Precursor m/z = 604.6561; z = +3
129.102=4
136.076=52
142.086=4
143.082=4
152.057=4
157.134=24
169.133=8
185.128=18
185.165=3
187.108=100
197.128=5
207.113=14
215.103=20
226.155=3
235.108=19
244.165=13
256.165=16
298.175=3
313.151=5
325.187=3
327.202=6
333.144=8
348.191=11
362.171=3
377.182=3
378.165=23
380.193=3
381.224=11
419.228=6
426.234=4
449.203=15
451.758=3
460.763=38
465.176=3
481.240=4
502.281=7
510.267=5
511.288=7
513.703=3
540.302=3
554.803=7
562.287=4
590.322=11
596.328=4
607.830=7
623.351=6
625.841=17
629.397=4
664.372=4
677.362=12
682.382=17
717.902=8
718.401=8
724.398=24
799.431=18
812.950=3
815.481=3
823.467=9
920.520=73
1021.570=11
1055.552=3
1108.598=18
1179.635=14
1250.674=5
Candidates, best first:
* DVYALAASTPVTLEHPK	99%
PTMs: none
Error: -0.0 ppm
Matched intensity: 91%
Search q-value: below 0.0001
Organism: Chlamydomonas reinhardtii
Neutral mass: 1810.946 Da
Residues the ladder does not order: D1-V2, P16-K17
Ions assigned: y2 244.17, y3 381.22, y4 510.27, y5 623.35, y6 724.40, y7 823.47, y8 920.52, y8^2+ 460.76, y9 1021.57, y9^2+ 511.29, y10 1108.60, y10^2+ 554.80, y11 1179.64, y11^2+ 590.32, y12 1250.67, y12^2+ 625.84, y13^2+ 682.38, y14^2+ 717.90, y15^2+ 799.43, b2 215.10, b3 378.17, b4 449.20, b5 562.29, y1-18 129.10, y2-18 226.16, y8-18^2+ 451.76, y9-18^2+ 502.28, a2 187.11, AA internal 143.08, AL-28 internal 157.13, PV-28 internal 169.13, AL internal 185.13, PV internal 197.13, YA-28 internal 207.11, YA internal 235.11, ALA internal 256.17, TPV internal 298.18, ALAA internal 327.20, YAL internal 348.19, LEH internal 380.19, YALA internal 419.23, TLEH internal 481.24, PVTLE internal 540.30, PVTLEH internal 677.36, imm. Y 136.08, y14^2+ M+1 718.40

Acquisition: The material is from Chlamydomonas reinhardtii. Sample details: material: soluble secretome of mating gametes; extract: SDS-PAGE gel slice, tryptic digest. Enzyme used for proteolysis: trypsin. Analysis was carried out on Orbitrap Fusion.